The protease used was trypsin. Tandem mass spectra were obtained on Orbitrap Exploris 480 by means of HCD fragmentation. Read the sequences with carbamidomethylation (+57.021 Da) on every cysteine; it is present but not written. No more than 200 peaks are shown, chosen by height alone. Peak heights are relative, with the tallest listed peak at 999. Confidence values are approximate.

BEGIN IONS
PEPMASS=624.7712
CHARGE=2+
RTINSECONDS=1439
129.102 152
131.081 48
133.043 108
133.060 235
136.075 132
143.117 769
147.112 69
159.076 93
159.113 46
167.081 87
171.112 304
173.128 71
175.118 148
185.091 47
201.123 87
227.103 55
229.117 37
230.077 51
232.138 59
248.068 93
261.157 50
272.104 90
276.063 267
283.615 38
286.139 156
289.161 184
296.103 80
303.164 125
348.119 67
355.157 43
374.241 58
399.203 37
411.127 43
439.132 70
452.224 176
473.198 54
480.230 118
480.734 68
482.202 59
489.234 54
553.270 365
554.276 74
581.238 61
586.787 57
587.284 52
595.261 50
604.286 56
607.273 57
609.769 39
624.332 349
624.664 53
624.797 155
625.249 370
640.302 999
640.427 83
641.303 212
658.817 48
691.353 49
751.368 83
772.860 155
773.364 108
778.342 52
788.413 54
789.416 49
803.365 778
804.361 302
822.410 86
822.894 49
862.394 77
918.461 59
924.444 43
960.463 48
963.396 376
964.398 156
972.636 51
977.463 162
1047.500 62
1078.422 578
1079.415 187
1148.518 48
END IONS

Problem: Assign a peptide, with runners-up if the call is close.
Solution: GLDCYSTYGGR 0.99

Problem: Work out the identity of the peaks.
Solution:
- 133.043: immonium C(cam)
- 136.075: immonium Y
- 143.117: a2
- 171.112: b2
- 175.118: y1
- 201.123: int. LD-CO
- 229.117: int. LD
- 232.138: y2
- 248.068: int. DC-CO
- 276.063: int. DC
- 286.139: b3
- 289.161: y3
- 452.224: y4
- 473.198: y8-H2O(2+)
- 482.202: y8(2+)
- 553.270: y5
- 554.276: y5 isotope
- 640.302: y6
- 641.303: y6 isotope
- 803.365: y7
- 804.361: y7 isotope
- 963.396: y8
- 964.398: y8 isotope
- 1078.422: y9

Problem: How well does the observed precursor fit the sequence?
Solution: The deviation from the calculated m/z of 624.7693 is +3.0 ppm.

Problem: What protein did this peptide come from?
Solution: Argonaute protein wago-4 (wago-4, O62275), residues 349 to 359.

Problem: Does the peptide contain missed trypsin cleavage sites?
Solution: No.

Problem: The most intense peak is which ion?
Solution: You are looking at y6 at m/z 640.302, which corresponds to the last 6 residues (STYGGR), charge 1+.